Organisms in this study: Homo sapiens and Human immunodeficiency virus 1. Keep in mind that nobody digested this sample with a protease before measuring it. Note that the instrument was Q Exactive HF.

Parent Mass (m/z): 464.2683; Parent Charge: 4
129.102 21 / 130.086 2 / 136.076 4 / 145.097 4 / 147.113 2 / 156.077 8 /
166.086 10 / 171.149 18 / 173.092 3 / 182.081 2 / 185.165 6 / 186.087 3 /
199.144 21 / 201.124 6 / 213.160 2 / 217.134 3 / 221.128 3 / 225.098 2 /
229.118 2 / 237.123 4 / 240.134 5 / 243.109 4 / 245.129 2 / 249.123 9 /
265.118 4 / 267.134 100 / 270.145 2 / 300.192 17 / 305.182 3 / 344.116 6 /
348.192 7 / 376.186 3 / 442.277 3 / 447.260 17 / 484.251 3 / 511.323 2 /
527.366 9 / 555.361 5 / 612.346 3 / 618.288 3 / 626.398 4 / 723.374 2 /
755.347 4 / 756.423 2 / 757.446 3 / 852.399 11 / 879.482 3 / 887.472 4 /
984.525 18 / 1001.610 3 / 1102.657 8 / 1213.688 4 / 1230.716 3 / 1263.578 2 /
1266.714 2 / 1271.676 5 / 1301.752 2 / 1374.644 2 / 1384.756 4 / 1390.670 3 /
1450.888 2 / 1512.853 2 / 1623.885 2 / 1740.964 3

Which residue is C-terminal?
Serine [S].

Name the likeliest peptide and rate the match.
IVEKLSSLPFQKIQHS
ID confidence: almost certain, 99%
Alternatives: -

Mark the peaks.
185.165  a2
186.087  y3++
213.160  b2
225.098  y2-H2O
243.109  y2
484.251  y4
612.346  y5
723.374  y6-NH3
757.446  b7
887.472  y7
984.525  y8
1271.676  y11
1384.756  y12
1512.853  y13
1623.885  y14-H2O
1740.964  y15
Apparently also in the isolation window: ATRLLAQTTLRNVLGTK [z=4] - y1 147.113, b2 173.092, y3 305.182, b4 442.277, b5 555.361, b6 626.398, y9 1001.610, y10 1102.657, y11 1230.716, y12 1301.752